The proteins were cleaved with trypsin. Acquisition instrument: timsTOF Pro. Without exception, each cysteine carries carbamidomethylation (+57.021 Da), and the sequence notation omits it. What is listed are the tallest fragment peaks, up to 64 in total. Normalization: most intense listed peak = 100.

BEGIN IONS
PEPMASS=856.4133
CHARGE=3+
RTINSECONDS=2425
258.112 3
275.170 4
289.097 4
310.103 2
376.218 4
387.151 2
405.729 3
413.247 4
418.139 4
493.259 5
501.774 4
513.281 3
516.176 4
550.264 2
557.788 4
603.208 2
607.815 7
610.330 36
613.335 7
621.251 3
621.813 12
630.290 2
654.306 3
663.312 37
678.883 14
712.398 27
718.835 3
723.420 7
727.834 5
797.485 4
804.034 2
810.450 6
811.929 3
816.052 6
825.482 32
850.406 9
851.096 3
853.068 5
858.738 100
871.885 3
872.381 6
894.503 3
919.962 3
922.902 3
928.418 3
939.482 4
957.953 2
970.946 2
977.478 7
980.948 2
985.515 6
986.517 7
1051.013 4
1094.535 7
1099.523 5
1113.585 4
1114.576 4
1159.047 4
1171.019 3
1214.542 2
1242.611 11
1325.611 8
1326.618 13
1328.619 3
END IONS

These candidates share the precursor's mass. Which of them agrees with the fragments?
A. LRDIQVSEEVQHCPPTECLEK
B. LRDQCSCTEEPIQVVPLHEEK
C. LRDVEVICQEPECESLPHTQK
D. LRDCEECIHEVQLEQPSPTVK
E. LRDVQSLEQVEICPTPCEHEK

C fits best.

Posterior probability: 0.99
Fragment annotation: 275.170 is y2+; 289.097 is internal CQ; 376.218 is y3+; 405.729 is y7++; 413.247 is b7++; 418.139 is internal CQE; 493.259 is b8++; 513.281 is y4+; 516.176 is internal EPEC; 550.264 is y9++; 603.208 is internal PECES; 610.330 is y5+; 613.335 is b5+; 621.813 is b10++; 654.306 is y11-H2O++; 663.312 is y11++; 712.398 is b6+; 718.835 is y12-H2O++; 723.420 is y6+; 727.834 is y12++; 797.485 is a7+; 810.450 is y7+; 825.482 is b7+; 850.406 is prec-H2O+++; 871.885 is y14++; 872.381 is y14++ isotope; 922.902 is b15++; 928.418 is y15++; 939.482 is y8+; 970.946 is b16-NH3++; 985.515 is b8+; 1099.523 is y9+; 1113.585 is b9+; 1242.611 is b10+; 1325.611 is y11+; 1326.618 is y11+ isotope